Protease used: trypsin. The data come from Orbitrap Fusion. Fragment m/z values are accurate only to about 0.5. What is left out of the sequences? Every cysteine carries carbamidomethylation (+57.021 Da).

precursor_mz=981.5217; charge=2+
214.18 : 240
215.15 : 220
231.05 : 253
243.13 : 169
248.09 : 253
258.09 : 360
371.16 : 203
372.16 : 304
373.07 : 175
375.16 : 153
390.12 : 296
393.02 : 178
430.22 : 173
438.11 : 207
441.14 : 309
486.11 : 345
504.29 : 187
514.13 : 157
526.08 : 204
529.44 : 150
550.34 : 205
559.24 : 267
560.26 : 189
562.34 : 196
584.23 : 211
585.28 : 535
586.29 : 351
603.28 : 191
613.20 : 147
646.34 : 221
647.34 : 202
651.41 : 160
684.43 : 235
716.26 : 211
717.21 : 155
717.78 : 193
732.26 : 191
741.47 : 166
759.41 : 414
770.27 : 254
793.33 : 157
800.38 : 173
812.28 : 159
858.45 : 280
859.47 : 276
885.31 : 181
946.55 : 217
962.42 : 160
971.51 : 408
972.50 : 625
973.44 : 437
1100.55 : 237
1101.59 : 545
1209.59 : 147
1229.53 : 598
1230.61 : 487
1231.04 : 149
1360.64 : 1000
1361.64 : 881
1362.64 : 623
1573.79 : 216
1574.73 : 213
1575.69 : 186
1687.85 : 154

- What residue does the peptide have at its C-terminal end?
  Arginine (R).

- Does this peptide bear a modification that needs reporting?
  None.

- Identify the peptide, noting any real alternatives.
  QFINVMEELVLSEAIAR 99%

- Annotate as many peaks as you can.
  [(248.09, "a2"), (258.09, "b2-H2O"), (371.16, "b3-H2O"), (372.16, "b3-NH3"), (430.22, "y4"), (486.11, "b4-NH3 or y9^2+"), (559.24, "y5"), (584.23, "b5-H2O"), (585.28, "b5-NH3"), (646.34, "y6"), (716.26, "b6-NH3"), (759.41, "y7"), (858.45, "y8"), (971.51, "y9"), (972.50, "prec-H2O^2+"), (1100.55, "y10"), (1229.53, "y11"), (1230.61, "y11 iso1"), (1360.64, "y12"), (1361.64, "y12 iso1"), (1573.79, "y14"), (1574.73, "y14 iso1")]

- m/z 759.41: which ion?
  The peak at m/z 759.41 comes from y7, that is, the last 7 residues (LSEAIAR), charge 1+.